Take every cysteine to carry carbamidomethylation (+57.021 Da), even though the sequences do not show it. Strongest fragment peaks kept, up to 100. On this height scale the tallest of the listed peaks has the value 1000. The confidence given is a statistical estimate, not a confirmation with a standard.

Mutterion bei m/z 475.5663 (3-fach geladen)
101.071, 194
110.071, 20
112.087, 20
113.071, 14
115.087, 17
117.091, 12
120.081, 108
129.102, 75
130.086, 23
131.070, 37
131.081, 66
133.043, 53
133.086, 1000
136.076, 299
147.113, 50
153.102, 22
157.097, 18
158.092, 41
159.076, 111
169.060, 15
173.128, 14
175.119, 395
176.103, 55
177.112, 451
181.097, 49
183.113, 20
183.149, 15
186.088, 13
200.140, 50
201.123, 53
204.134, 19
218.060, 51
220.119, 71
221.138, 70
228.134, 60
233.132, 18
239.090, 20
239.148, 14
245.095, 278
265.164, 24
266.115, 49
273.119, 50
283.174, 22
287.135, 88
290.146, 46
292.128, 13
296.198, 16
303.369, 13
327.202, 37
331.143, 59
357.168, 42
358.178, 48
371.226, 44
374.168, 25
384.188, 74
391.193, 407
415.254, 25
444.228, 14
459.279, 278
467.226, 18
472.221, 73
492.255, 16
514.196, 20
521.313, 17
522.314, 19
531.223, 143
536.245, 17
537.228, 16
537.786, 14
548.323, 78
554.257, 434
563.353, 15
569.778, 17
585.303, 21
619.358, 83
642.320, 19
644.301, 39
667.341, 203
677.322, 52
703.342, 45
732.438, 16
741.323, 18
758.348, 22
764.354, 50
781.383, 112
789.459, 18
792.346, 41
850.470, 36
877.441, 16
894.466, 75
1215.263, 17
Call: TGQPM[Oxidation]INLYTDR
Est. probability: 99%
Modifications: oxidation on M5 | Chemical formula: C60H97N17O21S | Share of listed intensity explained: 45% | Bonds covered: 10 of 11 | Observed mass: 1423.677 Da | Residues whose order the peaks leave open: T1-G2
Labelled peaks:
immonium Q	101.071
immonium R-NH3	112.087
a(2)	131.081
immonium Y	136.076
y(1)-NH3	158.092
b(2)	159.076
y(1)	175.119
y(2)-NH3	273.119
b(3)	287.135
y(2)	290.146
internal PM[Oxidation]I	358.178
y(3)-NH3	374.168
b(4)	384.188
y(3)	391.193
b(5)-CH4SO	467.226
internal PM[Oxidation]IN	472.221
b(5)-NH3	514.196
b(5)	531.223
y(4)-H2O	536.245
y(4)-NH3	537.228
y(4)	554.257
y(9)^2	569.778
internal PM[Oxidation]INL	585.303
b(6)	644.301
y(5)	667.341
b(7)-NH3	741.323
b(7)	758.348
y(6)-NH3	764.354
y(6)	781.383
y(7)-NH3	877.441
y(7)	894.466

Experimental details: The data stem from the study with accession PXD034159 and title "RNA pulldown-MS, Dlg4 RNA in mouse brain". The sample originates from Mus musculus. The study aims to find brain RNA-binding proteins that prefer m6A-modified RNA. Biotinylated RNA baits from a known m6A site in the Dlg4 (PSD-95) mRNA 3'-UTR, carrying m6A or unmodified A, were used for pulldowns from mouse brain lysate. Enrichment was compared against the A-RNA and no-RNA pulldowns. The sample was digested using trypsin. Data acquired on Q Exactive HF.